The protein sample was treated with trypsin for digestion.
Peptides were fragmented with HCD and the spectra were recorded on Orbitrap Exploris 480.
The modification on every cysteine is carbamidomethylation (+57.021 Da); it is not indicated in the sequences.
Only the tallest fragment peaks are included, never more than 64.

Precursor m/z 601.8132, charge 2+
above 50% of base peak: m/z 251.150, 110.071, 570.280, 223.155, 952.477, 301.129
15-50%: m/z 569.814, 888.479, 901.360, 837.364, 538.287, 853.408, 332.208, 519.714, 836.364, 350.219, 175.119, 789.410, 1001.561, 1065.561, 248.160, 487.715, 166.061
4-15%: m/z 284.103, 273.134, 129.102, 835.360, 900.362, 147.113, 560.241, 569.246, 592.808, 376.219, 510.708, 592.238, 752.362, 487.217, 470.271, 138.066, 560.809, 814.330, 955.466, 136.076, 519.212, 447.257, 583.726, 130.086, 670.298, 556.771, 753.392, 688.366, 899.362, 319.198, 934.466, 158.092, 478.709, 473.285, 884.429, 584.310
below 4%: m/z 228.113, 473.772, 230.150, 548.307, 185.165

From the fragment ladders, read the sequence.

Precursor (2+) at m/z 601.8132: neutral mass 1201.612 Da.

In the y series, reading runs from the C-terminus and begins at water plus a proton (19.018):
y1 147.113: +128.095 = K
y2 248.160: +101.047 = T
y3 319.198: +71.038 = A
y4 376.219: +57.021 = G
y5 447.257: +71.038 = A
y6 548.307: +101.050 = T
y8 752.362: +204.055 = a gap that could be G + M(+15.99)
y9 853.408: +101.046 = T
y10 952.477: +99.069 = V
y11 1065.561: +113.084 = L/I
Step from the last y ion to MH+: 137.06 = H

b ions: N-terminus first, starting mass one proton (1.007):
b2 251.150: +250.143 = a gap that could be H + L/I
b3 350.219: +99.069 = V
b? 884.429: +534.210 = residues not identified by this step
b? 955.466: +71.037 = A
What is left from the last b ion to MH+ less water: 229.14 = a gap that could be K + T

These steps get as far as HLVT[204.055 Da]TAGATK, leaving the gaps open. Any L could be I.

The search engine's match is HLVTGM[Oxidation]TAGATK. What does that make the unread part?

204.055 Da is GM[Oxidation], whose residues add up to 204.057.
Its calculated mass is 1201.613 Da, and the precursor gives 1201.612.

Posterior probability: 0.99
Fragment matches:
110.071 imm H
129.102 y_1-18
130.086 y_1-17
147.113 y_1
223.155 a_2
230.150 y_2-18
248.160 y_2
251.150 b_2
319.198 y_3
332.208 b_3-18
350.219 b_3
376.219 y_4
447.257 y_5
548.307 y_6
569.814 p-64^2
592.808 p-18^2
688.366 y_8-64
752.362 y_8
789.410 y_9-64
853.408 y_9
884.429 b_9
888.479 y_10-64
934.466 y_10-18
952.477 y_10
955.466 b_10
1001.561 y_11-64
1065.561 y_11